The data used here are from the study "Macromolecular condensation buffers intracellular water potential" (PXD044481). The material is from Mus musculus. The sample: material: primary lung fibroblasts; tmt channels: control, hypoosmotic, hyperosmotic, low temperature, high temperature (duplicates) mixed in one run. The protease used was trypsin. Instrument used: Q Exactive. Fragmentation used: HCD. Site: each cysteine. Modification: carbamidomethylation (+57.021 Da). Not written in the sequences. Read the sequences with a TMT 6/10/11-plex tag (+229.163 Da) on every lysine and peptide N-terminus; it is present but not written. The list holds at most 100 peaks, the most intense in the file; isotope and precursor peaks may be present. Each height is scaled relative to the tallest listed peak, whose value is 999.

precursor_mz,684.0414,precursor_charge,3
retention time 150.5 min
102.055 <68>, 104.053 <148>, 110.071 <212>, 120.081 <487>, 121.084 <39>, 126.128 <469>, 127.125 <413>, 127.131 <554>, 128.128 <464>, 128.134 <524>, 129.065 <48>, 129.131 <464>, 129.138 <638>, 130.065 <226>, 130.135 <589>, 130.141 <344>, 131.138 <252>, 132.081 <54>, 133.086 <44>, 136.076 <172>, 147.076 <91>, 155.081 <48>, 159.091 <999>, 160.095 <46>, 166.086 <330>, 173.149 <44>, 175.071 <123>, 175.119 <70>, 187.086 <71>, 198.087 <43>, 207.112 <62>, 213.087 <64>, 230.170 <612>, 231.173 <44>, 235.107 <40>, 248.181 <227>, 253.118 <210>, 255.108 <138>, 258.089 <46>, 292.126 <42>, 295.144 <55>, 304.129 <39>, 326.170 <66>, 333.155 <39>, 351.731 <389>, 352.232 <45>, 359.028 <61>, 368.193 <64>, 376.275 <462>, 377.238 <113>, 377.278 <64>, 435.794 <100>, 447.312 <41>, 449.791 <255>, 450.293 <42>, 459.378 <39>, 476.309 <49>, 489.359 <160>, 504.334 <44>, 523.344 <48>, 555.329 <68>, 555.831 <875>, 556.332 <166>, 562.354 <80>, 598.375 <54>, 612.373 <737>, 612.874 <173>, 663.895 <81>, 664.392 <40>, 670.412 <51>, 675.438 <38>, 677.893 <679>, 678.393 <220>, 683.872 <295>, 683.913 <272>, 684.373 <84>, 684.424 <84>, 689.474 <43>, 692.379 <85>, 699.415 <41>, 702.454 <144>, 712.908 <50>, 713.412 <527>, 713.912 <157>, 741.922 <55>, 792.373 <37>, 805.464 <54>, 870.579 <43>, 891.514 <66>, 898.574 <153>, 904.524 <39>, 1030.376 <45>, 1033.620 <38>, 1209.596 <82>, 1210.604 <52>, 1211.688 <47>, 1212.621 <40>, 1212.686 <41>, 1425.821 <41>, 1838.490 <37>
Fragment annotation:
166.086: y1 +F
253.118: y2 +S
702.454: b2 +KD
351.731: b2++
898.574: b4 +PV
449.791: b4++
555.831: b6++ +PD
612.373: b7++ +L
677.893: b8++ +M
1425.821: b9 +A
713.412: b9++
235.107: y2-H2O
870.579: a4
147.076: SS-CO internal
175.071: SS internal
213.087: DP internal
326.170: PDL internal
104.053: imm. M
120.081: imm. F
159.091: imm. W
230.170: whole tag
126.128: reporter
127.125: reporter
127.131: reporter
128.128: reporter
128.134: reporter
129.131: reporter
129.138: reporter
130.135: reporter
130.141: reporter
131.138: reporter
121.084: imm. F iso1
160.095: imm. W iso1
231.173: whole tag iso1
352.232: b2++ iso1
450.293: b4++ iso1
556.332: b6++ iso1
612.874: b7++ iso1
678.393: b8++ iso1
713.912: b9++ iso1
Suggested sequence: KDPVPDLMAWVSSF
Assignment confidence: 99%
Molecular formula: C90[13C]8H150N18[15N]2O25S
Share of listed intensity explained: 72%
Species: Mus musculus
Neutral mass: 2049.102 Da
Cleavage: one end was not made by the enzyme